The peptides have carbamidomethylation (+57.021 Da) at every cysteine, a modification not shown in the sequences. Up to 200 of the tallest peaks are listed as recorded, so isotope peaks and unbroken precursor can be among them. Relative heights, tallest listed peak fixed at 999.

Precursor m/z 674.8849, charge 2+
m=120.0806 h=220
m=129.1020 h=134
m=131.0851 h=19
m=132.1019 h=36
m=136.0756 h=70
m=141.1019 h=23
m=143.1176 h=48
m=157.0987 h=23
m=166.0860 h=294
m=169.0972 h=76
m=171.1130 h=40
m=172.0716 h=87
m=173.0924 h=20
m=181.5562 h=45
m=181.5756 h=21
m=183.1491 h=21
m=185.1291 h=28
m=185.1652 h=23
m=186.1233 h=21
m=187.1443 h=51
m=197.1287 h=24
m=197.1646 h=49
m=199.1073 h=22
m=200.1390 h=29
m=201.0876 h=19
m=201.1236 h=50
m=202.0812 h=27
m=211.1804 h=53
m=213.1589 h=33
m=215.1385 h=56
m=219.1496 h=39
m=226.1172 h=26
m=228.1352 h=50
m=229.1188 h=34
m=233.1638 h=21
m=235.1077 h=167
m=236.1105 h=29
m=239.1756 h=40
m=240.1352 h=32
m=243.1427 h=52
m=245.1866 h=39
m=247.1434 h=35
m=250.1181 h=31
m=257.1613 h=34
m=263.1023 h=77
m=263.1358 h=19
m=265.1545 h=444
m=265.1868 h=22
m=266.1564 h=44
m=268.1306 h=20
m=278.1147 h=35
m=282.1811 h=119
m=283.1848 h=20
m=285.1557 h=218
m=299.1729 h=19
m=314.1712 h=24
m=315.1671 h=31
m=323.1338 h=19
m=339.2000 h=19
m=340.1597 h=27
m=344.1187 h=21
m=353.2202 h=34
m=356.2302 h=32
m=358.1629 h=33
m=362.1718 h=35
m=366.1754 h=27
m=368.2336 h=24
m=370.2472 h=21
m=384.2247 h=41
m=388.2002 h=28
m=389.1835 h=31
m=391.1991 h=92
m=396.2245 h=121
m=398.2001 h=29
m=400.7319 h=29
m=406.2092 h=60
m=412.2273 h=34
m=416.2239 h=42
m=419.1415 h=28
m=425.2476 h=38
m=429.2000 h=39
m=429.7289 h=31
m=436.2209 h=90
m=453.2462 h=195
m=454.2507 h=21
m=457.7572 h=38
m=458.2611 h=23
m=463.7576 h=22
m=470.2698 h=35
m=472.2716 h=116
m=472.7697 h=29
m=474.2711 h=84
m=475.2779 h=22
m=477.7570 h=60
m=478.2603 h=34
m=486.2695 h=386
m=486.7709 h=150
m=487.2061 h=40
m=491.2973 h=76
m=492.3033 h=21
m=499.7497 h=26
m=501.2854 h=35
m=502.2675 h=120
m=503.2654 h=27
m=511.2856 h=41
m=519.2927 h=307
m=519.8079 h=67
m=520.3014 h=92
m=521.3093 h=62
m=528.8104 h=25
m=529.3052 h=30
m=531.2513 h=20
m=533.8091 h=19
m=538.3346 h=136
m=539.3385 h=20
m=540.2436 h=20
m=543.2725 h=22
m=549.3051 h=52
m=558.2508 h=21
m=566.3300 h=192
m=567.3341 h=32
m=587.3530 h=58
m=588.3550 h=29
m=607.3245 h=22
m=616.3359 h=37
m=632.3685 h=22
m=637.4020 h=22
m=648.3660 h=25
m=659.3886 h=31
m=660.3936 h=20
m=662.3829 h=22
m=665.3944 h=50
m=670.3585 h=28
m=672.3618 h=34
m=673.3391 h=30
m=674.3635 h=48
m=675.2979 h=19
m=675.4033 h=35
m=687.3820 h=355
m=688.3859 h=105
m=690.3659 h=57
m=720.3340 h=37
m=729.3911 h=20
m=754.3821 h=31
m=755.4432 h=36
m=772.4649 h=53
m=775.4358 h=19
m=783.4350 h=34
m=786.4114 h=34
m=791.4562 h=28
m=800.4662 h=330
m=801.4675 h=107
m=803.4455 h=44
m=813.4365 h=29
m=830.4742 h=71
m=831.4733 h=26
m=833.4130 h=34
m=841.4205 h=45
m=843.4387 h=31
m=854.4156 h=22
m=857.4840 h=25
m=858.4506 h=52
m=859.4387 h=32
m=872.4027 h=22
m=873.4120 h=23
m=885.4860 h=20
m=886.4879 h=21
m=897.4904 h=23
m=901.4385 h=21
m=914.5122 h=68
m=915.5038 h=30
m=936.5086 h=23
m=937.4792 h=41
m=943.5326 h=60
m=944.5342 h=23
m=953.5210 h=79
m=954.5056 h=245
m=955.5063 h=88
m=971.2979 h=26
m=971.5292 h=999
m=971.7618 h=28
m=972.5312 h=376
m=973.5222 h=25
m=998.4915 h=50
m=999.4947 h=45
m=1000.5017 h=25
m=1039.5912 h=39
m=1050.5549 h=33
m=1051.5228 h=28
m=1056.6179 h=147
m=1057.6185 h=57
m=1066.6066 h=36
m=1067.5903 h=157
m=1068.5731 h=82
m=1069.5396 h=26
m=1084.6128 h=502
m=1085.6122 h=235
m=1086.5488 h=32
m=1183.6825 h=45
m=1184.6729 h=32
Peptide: KNYLPAINGIVF, probability 0.99
Elemental formula: C65H101N15O16; Matched intensity: 65%; Backbone bonds with an ion: 9 of 11; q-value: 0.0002; Stretches of unproven order: K1-N2, P5-A6
Identified fragments: 120.08 [imm(F)]; 136.08 [imm(Y)]; 141.10 [internal PA-CO]; 143.12 [internal GI-CO]; 166.09 [y1]; 169.10 [internal PA]; 171.11 [internal GI]; 172.07 [internal NG]; 185.13 [internal AI]; 185.17 [internal IV-CO]; 200.14 [internal IN-CO]; 213.16 [internal IV]; 226.12 [b2-NH3]; 228.14 [internal IN]; 243.14 [b2]; 247.14 [y2-H2O]; 250.12 [internal NY-CO]; 265.15 [y2]; 266.16 [y2 isotope]; 278.11 [internal NY]; 282.18 [internal LPA]; 283.18 [internal LPA isotope]; 285.16 [internal ING]; 299.17 [internal AIN]; 384.22 [internal NGIV]; 388.20 [b3-H2O]; 389.18 [b3-NH3]; 391.20 [internal NYL]; 396.22 [internal PAIN]; 400.73 [b7²⁺]; 406.21 [b3]; 453.25 [internal PAING]; 454.25 [internal PAING isotope]; 457.76 [b8²⁺]; 458.26 [b8²⁺ isotope]; 477.76 [b9-NH3²⁺]; 478.26 [b9-NH3²⁺ isotope]; 486.27 [b9²⁺]; 486.77 [b9²⁺ isotope]; 491.30 [a4]; 492.30 [a4 isotope]; 501.29 [b4-H2O]; 502.27 [b4-NH3]; 519.29 [b4]; 533.81 [b10-H2O²⁺]; 549.31 [y5]; 566.33 [internal PAINGI]; 567.33 [internal PAINGI isotope]; 659.39 [a6]; 660.39 [a6 isotope]; 662.38 [y6]; 670.36 [b6-NH3]; 687.38 [b6]; 688.39 [b6 isotope]; 783.44 [b7-NH3]; 800.47 [b7]; 801.47 [b7 isotope]; 830.47 [y8]; 831.47 [y8 isotope]; 897.49 [b8-NH3]; 914.51 [b8]; 943.53 [a9]; 944.53 [a9 isotope]; 953.52 [b9-H2O]; 954.51 [b9-NH3]; 955.51 [b9-NH3 isotope]; 971.53 [b9]; 972.53 [b9 isotope]; 1056.62 [a10]; 1057.62 [a10 isotope]; 1066.61 [b10-H2O]; 1067.59 [b10-NH3]; 1084.61 [b10]; 1085.61 [b10 isotope]; 1183.68 [b11]

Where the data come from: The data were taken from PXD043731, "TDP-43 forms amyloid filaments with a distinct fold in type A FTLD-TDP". Derived from Homo sapiens. Proteins were subjected to digestion with chymotrypsin. Fragmentation was carried out by HCD, with Orbitrap Eclipse as the instrument.